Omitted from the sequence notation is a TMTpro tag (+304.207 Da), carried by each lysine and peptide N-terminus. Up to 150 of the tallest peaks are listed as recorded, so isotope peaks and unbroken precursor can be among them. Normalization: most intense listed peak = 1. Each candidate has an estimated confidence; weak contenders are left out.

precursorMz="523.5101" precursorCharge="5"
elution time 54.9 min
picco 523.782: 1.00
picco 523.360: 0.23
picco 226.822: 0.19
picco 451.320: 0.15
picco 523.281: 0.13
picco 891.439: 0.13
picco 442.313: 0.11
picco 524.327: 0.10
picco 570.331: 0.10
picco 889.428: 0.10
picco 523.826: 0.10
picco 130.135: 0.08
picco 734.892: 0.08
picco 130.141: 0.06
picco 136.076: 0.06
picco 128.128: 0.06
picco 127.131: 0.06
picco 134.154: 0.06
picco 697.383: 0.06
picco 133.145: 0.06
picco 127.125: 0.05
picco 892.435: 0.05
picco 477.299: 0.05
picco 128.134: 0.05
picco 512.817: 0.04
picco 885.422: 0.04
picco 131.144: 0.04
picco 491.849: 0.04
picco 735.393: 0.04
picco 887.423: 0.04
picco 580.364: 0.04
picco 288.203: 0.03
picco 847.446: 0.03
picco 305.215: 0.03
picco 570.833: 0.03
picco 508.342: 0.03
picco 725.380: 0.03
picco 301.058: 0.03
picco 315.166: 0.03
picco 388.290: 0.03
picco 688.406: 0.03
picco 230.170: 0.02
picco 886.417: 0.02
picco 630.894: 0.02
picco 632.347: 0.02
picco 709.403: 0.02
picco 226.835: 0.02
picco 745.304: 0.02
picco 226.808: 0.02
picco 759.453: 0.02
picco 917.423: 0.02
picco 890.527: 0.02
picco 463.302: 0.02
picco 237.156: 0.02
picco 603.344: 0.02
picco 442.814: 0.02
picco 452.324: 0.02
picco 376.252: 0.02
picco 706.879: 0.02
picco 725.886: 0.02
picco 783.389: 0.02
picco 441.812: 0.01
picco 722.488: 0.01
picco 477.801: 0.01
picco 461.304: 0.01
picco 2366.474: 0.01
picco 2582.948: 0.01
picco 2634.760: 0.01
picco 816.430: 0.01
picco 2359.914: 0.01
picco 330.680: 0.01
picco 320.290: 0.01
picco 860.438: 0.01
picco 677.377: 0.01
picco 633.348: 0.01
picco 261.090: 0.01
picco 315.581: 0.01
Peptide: ESKADVDDYVKK
Confidence: high, 99%
Mods: only the fixed ones | Formula: C92[13C]28H197N19[15N]8O35 | Calculated mass: 2612.5168 Da | Intensity explained: 32% | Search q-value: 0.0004 | From protein: Small ribosomal subunit protein bS1 (rpsA, Q6MP05) | Taxon: Bdellovibrio bacteriovorus
Fragment assignments: 451.32 [y1], 442.31 [y2²⁺], 491.85 [y3²⁺], 630.89 [y5²⁺], 688.41 [y6²⁺], 477.30 [b3²⁺], 512.82 [b4²⁺], 570.33 [b5²⁺], 677.38 [b7²⁺], 734.89 [b8²⁺], 816.43 [b9²⁺], 136.08 [Imm-Y], 305.22 [intact tag], 127.13 [reporter], 127.13 [reporter], 128.13 [reporter], 128.13 [reporter], 130.14 [reporter], 130.14 [reporter], 131.14 [reporter], 133.15 [reporter], 134.15 [reporter], 442.81 [y2²⁺ 13C], 452.32 [y1 13C], 477.80 [b3²⁺ 13C], 570.83 [b5²⁺ 13C], 735.39 [b8²⁺ 13C]

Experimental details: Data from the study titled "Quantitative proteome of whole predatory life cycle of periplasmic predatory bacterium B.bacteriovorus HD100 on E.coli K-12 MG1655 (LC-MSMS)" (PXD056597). Organism: Bdellovibrio bacteriovorus HD100. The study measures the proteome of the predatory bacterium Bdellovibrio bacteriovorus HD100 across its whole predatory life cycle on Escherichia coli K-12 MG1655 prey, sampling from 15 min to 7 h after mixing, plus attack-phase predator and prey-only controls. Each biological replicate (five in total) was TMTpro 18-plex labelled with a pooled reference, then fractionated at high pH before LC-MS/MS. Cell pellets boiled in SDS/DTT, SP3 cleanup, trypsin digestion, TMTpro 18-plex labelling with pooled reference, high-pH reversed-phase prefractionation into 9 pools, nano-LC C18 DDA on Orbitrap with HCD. The sample: strain: HD100 and K-12 MG1655; material: cell pellet; genotype: wild type; medium: Ca/HEPES buffer. Protein digestion was performed with trypsin. Which instrument? Orbitrap Fusion Lumos.